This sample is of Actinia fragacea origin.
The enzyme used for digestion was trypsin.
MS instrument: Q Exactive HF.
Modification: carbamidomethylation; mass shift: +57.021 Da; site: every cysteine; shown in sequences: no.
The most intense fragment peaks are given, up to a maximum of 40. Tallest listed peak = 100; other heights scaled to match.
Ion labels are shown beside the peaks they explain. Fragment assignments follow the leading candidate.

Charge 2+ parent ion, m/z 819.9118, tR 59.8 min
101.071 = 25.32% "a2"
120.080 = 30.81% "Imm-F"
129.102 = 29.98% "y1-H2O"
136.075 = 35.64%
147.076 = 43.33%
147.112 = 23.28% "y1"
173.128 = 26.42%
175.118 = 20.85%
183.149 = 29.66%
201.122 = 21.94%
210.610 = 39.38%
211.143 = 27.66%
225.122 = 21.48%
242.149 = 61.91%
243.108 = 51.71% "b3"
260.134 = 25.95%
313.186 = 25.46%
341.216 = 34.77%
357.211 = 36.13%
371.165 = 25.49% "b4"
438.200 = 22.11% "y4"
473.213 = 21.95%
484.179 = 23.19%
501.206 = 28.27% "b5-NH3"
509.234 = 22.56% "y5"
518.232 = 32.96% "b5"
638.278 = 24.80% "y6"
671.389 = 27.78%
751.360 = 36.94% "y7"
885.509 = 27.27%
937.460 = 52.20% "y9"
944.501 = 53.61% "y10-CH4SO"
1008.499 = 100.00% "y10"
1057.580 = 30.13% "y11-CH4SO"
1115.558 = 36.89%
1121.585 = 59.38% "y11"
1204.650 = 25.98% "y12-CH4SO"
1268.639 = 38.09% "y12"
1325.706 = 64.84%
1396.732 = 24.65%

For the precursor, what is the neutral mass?
Computed: 1637.809 Da. Method: (m/z − 1.00728) × 2.

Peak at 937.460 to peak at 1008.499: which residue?
The gap comes to 71.039. The residue that fits is alanine (A), residue mass 71.037.

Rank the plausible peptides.
AGNQFIASVLEAM(+15.99)SGK (99%)

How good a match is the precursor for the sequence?
theoretical_mz=819.9114; error=+0.5 ppm.

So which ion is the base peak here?
m/z 1008.499 = y10; the last 10 residues (ASVLEAMSGK), charge 1+.